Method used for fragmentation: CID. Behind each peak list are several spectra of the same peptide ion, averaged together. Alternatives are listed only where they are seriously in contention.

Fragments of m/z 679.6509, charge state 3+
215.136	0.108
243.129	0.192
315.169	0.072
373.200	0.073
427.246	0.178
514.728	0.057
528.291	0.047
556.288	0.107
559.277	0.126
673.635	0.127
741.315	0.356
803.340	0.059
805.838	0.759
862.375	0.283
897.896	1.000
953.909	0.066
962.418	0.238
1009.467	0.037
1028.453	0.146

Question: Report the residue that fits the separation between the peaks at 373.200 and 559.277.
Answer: The step is 186.077; tryptophan (W) has residue mass 186.079 and matches it.

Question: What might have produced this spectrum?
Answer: LEAIEGAGHMPQEDWPEK, confident

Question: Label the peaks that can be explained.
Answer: 373.200 = y3, 559.277 = y4, 803.340 = y6, 1028.453 = y8, 514.728 = y8^2, 741.315 = y13^2, 805.838 = y14^2, 862.375 = y15^2, 897.896 = y16^2, 962.418 = y17^2, 243.129 = b2, 427.246 = b4, 556.288 = b5, 1009.467 = b10, 953.909 = y17-17^2, 215.136 = a2, 528.291 = a5, 673.635 = precursor-18^3

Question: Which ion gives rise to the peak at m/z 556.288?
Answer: The peak at m/z 556.288 is assigned to b5, which represents the first 5 residues (LEAIE), charge 1+.

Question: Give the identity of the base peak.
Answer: The ion y16^2 gives the peak at m/z 897.896; it corresponds to the last 16 residues (AIEGAGHMPQEDWPEK), charge 2+.